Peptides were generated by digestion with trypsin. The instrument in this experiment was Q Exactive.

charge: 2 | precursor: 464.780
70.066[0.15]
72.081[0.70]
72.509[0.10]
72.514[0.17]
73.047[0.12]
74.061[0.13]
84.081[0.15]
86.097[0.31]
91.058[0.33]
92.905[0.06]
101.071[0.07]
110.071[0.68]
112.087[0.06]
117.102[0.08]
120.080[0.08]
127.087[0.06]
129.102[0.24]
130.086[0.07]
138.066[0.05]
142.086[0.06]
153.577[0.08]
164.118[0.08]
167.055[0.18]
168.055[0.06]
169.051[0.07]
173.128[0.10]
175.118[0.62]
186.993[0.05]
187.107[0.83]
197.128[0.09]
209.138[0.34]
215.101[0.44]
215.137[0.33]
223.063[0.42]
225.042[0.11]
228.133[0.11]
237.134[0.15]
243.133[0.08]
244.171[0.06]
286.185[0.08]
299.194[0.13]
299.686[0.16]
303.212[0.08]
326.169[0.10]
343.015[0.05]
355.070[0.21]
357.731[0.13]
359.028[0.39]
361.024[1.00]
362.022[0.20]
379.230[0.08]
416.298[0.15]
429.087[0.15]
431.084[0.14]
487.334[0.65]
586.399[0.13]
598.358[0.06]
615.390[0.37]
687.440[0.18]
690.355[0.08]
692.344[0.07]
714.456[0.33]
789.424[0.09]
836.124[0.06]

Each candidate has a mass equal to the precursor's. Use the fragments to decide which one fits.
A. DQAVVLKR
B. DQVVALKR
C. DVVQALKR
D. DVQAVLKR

Answer: C, DVVQALKR. Match counts for b and y ions: 3 for A, 6 for B, 9 for C and 7 for D.

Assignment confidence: 99%
Matched peaks: 72.081 [immonium V], 84.081 [immonium K-NH3], 86.097 [immonium L/I], 101.071 [immonium Q], 112.087 [immonium R-NH3], 175.118 [y1], 187.107 [a2], 215.101 [b2], 244.171 [y4(2+)], 286.185 [y2-NH3], 299.686 [y5-NH3(2+)], 303.212 [y2], 357.731 [y6(2+)], 416.298 [y3], 487.334 [y4], 598.358 [y5-NH3], 615.390 [y5], 714.456 [y6]